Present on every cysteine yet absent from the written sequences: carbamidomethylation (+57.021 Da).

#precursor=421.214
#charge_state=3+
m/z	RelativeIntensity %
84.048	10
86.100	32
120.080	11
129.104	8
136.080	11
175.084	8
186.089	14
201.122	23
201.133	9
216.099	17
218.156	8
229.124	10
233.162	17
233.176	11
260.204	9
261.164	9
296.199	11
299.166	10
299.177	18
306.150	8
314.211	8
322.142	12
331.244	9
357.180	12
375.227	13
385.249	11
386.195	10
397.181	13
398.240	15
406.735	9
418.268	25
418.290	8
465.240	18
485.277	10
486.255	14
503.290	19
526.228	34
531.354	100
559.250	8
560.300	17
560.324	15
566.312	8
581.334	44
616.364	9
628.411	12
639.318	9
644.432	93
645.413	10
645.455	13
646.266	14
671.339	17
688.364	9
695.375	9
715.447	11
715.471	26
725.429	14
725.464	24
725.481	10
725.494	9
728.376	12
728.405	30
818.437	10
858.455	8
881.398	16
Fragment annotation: 86.100 is Imm-L/I; 201.122 is a2; 503.290 is y4; 465.240 is y8-NH3 2+; 646.266 is b6; 486.255 is y4-NH3; 375.227 is y3; 818.437 is y7; 229.124 is b2; 485.277 is y4-H2O; 616.364 is y5; 260.204 is y2; 559.250 is b5; 129.104 is y1-H2O
Assignment: DISQDSLQDIK (0.90)
Mods: none
Formula: C52H88N14O22
Calculated mass: 1260.6198 Da
Intensity explained: 19%
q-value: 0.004
Source protein: E3 ubiquitin-protein ligase ARIH1 (ARIH1, Q9Y4X5)
Species: Homo sapiens
Neutral mass: 1260.620 Da

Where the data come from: Organism of origin: Homo sapiens. Digestion of the proteins employed trypsin. The mass spectrometer used for acquisition was TripleTOF 5600.